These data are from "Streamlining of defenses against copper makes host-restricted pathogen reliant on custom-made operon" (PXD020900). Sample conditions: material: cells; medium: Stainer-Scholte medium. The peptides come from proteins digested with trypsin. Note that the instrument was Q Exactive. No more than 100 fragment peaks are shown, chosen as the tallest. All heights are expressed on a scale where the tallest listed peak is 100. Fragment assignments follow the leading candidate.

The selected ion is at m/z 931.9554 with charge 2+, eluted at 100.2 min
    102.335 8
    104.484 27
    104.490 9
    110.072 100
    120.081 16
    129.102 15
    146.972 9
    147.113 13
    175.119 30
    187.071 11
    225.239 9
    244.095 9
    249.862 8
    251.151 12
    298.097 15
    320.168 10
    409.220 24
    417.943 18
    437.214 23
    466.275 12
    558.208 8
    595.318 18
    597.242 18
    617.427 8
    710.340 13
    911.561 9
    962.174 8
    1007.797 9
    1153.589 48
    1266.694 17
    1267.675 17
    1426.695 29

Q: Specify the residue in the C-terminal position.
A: Lysine, written K.

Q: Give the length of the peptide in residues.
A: 16 residues long.

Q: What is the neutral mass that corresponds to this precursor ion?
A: Neutral mass = 2 × (m/z − 1.00728) = 1861.896 Da.

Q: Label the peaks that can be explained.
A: 147.113 [y1 +K] | 466.275 [y3 +YR] | 595.318 [y4 +E] | 1266.694 [y11] | 1426.695 [y12 +C[Carbamidomethyl]] | 187.071 [b2 +GE] | 437.214 [b4 +LH] | 597.242 [b5 +C[Carbamidomethyl]] | 710.340 [b6 +I] | 1153.589 [b11] | 129.102 [y1-H2O] | 409.220 [a4] | 251.151 [internal LH] | 298.097 [internal HC[Carbamidomethyl]] | 110.072 [imm H]

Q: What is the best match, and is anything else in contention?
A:
  GELHC[Carbamidomethyl]IGATTLDEYRK [99%]

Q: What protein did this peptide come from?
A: Chaperone protein ClpB (clpB, Q7WHB6), residues 305 to 320.

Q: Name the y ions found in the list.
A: y1, y3, y4, y11 and y12.